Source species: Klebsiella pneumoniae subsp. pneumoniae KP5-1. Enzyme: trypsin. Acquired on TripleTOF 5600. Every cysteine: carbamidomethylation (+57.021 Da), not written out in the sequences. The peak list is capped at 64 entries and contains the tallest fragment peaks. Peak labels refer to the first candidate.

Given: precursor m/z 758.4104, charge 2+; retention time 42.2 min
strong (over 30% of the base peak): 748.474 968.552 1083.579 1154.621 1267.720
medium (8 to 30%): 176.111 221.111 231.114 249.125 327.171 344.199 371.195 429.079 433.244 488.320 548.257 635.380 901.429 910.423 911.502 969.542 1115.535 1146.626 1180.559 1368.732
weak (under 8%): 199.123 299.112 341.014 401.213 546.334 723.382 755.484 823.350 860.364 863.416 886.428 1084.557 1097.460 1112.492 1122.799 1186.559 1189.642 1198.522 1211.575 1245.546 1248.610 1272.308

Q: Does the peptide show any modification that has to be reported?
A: Nope.

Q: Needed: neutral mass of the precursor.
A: 1514.806 Da, where the mass equals 2 times (m/z − 1.00728).

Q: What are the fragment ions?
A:
y4	488.320
y5	635.380
y6	748.474
y7	911.502
y8	968.552
y9	1083.579
y10	1154.621
y11	1267.720
y12	1368.732
b2	249.125
b4	433.244
b5	548.257
b2-18	231.114
b3-18	344.199
b8-18	863.416
y8 iso1	969.542

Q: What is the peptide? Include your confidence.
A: FTIADGYLFTVLR, 99%

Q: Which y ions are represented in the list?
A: y4, y5, y6, y7, y8, y9, y10, y11 and y12.

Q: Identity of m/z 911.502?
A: m/z 911.502, ion y7, the last 7 residues (YLFTVLR), charge 1+.